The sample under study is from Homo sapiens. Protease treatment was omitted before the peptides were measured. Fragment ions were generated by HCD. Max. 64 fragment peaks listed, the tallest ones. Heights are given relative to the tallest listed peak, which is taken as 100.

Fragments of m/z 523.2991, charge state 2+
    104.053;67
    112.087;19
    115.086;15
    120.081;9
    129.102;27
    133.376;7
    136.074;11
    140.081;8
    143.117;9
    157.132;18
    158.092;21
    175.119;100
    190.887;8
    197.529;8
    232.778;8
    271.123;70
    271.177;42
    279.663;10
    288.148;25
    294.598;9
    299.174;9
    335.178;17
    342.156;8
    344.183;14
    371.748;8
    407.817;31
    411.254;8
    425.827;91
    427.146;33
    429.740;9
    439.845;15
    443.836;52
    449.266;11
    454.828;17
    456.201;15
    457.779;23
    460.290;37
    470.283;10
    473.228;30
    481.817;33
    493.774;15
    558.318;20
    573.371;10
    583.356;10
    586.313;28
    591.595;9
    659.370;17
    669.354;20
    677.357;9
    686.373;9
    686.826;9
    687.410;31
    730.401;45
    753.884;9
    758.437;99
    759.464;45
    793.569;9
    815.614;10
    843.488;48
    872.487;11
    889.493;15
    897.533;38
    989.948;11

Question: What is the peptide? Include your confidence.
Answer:
1. MRANITAIR [confident, 99%]

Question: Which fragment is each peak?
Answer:
- 104.053: Imm-M
- 112.087: Imm-R-NH3
- 158.092: y1-NH3
- 175.119: y1
- 271.123: b2-NH3
- 271.177: y2-NH3
- 288.148: b2
- 335.178: b6-H2O^2
- 342.156: b3-NH3
- 344.183: b6^2
- 449.266: y8-NH3^2
- 456.201: b4-NH3
- 457.779: y8^2
- 460.290: y4
- 473.228: b4
- 558.318: a5
- 573.371: y5
- 586.313: b5
- 669.354: b6-H2O
- 687.410: y6
- 897.533: y8-NH3

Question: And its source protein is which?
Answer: T-complex protein 1 subunit gamma (CCT3, P49368), residues 305 to 313.

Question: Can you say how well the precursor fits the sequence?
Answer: Theoretical m/z = 523.3004, thus error = -2.5 ppm.

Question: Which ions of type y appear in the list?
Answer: y1, y4, y5, y6 and y8.